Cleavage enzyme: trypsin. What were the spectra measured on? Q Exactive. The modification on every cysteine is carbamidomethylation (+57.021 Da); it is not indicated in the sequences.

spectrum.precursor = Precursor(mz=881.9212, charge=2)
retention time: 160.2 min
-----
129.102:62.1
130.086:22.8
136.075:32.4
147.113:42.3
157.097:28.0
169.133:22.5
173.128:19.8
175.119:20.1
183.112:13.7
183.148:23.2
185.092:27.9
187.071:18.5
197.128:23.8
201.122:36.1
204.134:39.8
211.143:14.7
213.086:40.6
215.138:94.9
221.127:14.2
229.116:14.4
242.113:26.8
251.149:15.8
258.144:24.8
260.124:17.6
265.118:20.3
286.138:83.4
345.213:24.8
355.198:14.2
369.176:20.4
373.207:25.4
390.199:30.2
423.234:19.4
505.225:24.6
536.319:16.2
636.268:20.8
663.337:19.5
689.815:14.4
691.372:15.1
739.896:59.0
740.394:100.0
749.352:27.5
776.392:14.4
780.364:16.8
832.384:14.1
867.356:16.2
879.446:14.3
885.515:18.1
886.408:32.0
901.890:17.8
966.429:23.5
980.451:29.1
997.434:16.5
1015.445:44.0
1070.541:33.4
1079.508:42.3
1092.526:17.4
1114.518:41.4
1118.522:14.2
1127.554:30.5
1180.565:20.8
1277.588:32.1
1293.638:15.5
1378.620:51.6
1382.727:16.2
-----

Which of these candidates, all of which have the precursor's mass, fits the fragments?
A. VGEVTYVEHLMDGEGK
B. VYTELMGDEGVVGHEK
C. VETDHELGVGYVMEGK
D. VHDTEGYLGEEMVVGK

A

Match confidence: 0.99
Assignments:
* 147.11 = y1 +K
* 204.13 = y2 +G
* 390.20 = y4 +GE
* 505.23 = y5 +D
* 636.27 = y6 +M
* 749.35 = y7 +L
* 886.41 = y8 +H
* 1015.45 = y9 +E
* 1114.52 = y10 +V
* 1277.59 = y11 +Y
* 1378.62 = y12 +T
* 689.82 = y12^2
* 832.38 = y15^2 +GEV
* 157.10 = b2 +VG
* 286.14 = b3 +E
* 1127.55 = b10
* 780.36 = b14^2
* 130.09 = y1-NH3
* 997.43 = y9-H2O
* 129.10 = a2
* 258.14 = a3
* 173.13 = VT-CO internal
* 183.11 = VT-H2O internal
* 187.07 = GE internal
* 201.12 = VT internal
* 229.12 = EV internal
* 251.15 = HL internal
* 265.12 = TY internal
* 136.08 = imm Y